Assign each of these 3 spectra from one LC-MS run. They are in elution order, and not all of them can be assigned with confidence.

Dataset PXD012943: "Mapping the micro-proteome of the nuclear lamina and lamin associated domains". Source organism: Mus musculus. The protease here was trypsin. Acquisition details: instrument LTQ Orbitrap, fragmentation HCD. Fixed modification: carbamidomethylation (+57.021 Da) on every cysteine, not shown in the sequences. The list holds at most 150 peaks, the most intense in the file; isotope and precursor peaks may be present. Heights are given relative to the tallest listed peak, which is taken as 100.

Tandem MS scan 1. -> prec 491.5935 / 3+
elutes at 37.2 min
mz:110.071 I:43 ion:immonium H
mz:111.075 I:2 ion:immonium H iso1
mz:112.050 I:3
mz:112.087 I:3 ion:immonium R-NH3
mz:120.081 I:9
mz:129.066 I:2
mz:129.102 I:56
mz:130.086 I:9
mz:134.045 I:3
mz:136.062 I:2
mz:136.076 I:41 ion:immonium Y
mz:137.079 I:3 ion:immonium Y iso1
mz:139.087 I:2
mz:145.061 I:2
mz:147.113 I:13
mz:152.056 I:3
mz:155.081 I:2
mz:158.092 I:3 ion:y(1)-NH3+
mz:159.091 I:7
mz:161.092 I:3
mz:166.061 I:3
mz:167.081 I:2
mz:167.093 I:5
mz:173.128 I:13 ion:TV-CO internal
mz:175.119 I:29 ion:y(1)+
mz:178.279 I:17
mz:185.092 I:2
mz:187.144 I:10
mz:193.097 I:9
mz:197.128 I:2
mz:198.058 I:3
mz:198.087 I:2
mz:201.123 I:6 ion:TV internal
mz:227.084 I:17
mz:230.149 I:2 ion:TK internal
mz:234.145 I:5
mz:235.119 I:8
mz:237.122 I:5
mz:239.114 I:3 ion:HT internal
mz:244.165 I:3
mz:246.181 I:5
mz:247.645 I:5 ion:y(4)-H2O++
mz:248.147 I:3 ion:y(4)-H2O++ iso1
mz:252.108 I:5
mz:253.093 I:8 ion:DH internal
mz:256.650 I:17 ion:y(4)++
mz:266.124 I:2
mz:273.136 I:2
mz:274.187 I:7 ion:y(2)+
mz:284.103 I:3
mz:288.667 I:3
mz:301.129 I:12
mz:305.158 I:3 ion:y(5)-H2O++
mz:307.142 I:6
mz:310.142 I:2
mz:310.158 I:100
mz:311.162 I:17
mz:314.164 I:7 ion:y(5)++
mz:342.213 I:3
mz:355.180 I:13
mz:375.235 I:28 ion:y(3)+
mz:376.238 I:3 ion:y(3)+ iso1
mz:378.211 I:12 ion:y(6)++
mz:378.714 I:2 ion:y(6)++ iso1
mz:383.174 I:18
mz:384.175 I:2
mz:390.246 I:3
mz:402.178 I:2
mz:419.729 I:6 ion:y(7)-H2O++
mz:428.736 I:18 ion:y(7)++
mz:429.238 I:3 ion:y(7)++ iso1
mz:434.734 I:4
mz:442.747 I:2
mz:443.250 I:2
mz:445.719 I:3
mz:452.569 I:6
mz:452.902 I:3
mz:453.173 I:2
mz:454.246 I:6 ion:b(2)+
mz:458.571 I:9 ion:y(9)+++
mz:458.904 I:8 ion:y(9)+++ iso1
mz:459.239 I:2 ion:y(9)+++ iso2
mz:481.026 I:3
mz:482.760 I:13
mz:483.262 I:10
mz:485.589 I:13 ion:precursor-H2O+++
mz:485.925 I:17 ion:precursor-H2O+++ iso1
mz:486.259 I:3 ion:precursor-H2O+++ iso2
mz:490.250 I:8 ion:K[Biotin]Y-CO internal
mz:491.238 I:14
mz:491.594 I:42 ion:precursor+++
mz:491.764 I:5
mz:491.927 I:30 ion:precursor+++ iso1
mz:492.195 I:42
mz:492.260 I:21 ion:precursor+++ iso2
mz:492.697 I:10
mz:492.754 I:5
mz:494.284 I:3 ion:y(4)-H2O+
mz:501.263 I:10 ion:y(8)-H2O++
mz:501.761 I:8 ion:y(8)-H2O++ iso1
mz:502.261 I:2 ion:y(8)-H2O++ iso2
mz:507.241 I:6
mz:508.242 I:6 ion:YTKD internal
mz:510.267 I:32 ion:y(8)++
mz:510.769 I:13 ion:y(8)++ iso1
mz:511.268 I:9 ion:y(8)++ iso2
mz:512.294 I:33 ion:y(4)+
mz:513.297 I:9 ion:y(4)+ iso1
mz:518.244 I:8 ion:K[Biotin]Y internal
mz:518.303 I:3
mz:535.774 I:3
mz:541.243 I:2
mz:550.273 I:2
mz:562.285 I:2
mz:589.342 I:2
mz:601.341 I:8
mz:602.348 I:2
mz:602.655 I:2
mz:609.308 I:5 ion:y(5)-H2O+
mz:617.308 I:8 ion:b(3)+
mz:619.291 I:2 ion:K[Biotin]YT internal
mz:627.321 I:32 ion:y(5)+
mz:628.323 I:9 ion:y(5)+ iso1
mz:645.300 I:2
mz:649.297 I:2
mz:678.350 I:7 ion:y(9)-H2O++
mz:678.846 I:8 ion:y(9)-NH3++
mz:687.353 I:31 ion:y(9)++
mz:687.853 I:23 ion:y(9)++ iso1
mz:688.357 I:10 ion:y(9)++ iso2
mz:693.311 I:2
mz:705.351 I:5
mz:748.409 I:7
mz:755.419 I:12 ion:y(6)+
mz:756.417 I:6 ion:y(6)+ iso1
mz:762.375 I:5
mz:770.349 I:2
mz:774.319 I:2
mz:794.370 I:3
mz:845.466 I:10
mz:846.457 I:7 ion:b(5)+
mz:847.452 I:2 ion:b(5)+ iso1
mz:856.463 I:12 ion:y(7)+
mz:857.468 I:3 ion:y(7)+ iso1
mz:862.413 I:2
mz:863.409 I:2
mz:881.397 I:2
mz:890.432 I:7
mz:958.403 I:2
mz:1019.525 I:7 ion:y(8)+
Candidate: VK[Biotin]YTKDHTVR
Chance of being right: 0.90
Mods: biotinylation on K2

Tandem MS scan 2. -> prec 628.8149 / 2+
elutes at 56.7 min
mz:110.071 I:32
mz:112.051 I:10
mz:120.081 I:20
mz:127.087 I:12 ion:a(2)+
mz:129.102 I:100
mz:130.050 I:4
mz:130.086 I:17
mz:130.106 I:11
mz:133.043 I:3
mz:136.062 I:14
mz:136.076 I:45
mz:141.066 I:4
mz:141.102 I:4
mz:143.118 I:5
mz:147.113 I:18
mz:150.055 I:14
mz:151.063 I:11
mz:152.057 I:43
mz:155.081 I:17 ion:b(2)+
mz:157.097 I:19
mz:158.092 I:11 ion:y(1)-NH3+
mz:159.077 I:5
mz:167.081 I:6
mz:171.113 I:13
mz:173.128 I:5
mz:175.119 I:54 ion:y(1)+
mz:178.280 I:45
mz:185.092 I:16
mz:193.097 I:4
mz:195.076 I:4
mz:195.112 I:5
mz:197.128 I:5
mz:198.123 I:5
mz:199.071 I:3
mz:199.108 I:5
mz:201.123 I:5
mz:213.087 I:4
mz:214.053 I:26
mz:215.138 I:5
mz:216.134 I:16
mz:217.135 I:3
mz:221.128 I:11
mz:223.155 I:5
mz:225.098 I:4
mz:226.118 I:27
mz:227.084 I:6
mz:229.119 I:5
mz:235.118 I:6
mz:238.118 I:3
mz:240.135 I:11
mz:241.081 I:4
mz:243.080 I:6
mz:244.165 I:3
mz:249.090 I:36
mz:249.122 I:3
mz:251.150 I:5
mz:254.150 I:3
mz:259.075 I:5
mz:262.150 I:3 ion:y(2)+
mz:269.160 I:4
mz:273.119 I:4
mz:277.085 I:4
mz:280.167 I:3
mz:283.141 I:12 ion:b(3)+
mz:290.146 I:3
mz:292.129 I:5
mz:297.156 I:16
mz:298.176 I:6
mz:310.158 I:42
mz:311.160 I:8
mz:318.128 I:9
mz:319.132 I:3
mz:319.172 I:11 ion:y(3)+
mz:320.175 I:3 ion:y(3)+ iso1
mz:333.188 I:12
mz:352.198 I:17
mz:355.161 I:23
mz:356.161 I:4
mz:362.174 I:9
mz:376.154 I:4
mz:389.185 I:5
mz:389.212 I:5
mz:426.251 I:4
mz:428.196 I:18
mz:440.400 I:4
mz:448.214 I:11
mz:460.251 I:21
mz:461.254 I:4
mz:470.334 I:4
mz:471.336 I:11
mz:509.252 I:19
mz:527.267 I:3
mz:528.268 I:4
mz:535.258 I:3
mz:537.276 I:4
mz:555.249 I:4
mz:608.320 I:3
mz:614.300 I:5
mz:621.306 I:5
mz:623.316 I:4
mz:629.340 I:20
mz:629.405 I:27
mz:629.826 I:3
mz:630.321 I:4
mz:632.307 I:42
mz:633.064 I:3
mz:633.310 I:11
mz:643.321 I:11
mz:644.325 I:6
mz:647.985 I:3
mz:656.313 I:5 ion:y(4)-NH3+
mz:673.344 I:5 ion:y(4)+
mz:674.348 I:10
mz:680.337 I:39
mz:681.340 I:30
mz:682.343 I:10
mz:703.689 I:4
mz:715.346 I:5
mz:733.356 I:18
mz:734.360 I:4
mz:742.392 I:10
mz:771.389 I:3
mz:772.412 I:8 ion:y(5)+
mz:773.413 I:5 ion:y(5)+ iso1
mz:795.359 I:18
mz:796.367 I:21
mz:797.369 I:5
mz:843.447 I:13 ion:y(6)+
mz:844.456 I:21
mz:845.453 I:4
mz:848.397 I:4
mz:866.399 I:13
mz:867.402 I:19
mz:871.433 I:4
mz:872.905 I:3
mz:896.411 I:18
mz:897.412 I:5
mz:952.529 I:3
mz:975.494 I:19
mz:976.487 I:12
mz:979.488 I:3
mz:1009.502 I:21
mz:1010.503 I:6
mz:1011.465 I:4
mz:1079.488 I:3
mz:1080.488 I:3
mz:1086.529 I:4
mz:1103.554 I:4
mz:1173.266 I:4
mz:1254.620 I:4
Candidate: GPQMAVK[Biotin]GSR
Chance of being right: 0.40
Could also be: something unlisted, 0.60

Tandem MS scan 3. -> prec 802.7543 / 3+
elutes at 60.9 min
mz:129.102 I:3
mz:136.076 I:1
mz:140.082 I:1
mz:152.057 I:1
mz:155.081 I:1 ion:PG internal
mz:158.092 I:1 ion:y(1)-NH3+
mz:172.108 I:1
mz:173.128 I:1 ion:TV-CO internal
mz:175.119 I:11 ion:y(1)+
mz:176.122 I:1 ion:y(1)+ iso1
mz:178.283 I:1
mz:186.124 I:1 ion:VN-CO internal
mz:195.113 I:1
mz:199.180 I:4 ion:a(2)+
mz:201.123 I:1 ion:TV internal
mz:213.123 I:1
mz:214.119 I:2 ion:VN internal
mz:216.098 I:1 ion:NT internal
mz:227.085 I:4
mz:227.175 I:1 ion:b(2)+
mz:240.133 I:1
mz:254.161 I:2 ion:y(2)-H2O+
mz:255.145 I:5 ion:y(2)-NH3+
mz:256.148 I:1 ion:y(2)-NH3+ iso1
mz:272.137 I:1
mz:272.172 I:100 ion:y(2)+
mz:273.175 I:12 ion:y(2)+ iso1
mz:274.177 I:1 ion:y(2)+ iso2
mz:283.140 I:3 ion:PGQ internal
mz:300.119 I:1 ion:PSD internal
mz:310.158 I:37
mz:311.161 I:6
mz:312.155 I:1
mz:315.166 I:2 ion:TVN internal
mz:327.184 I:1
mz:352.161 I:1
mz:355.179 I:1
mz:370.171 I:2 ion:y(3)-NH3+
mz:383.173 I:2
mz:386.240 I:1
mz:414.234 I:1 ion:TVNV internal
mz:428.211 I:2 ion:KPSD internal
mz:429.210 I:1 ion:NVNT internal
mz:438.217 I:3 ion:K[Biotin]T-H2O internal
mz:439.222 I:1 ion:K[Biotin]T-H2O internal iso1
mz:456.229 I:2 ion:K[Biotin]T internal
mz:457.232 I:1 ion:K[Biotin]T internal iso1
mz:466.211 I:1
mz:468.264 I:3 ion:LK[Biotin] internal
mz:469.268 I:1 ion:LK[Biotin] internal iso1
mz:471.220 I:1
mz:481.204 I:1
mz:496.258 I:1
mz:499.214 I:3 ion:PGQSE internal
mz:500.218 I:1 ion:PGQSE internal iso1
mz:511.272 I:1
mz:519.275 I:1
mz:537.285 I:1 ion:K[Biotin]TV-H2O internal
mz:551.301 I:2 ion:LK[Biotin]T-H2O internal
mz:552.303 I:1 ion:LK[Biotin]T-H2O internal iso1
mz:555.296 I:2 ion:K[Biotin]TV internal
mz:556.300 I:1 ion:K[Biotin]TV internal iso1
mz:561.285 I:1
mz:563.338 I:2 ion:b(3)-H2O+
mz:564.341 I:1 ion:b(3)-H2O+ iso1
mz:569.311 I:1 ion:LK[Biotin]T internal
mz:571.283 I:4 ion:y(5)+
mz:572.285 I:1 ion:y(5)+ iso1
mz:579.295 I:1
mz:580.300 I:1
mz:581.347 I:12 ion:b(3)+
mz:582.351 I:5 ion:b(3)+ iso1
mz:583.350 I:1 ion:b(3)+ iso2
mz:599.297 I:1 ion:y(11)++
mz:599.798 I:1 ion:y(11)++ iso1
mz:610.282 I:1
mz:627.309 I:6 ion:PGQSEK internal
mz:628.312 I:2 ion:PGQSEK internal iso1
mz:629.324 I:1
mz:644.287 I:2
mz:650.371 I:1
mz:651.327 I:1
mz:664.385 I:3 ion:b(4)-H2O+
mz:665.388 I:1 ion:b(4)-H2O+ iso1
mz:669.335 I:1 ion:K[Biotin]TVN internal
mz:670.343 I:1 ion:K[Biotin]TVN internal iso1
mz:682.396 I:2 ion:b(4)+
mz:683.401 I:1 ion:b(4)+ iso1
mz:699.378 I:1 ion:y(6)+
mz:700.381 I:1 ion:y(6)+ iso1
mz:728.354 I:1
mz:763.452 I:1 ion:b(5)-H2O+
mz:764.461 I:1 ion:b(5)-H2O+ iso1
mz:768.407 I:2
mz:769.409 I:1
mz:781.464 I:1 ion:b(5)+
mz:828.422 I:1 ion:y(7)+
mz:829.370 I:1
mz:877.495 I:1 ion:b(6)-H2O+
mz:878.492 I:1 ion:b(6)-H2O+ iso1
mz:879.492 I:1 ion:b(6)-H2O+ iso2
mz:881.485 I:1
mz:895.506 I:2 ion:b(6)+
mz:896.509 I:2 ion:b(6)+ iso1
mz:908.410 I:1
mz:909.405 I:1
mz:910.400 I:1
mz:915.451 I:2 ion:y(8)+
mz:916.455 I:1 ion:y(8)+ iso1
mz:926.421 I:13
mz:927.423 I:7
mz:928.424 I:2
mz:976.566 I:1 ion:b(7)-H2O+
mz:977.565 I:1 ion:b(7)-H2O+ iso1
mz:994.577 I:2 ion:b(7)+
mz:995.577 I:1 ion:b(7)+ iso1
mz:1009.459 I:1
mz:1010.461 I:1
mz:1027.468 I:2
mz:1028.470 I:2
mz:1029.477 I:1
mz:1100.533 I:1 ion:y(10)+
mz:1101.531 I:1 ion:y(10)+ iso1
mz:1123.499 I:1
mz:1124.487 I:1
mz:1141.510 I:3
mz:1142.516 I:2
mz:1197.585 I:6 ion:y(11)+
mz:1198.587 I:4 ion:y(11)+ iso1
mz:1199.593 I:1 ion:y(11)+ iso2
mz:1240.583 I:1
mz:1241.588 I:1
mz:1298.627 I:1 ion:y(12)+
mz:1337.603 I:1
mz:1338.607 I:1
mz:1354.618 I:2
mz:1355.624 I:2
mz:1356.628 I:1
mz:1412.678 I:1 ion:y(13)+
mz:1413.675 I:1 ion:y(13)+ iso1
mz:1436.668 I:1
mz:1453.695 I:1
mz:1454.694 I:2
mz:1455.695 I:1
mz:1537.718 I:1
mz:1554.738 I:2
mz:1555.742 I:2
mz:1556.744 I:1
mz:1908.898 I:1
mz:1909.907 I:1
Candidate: ILK[Biotin]TVNVNTPGQSEKPSDPR
Chance of being right: 0.75
Could also be: something unlisted, 0.25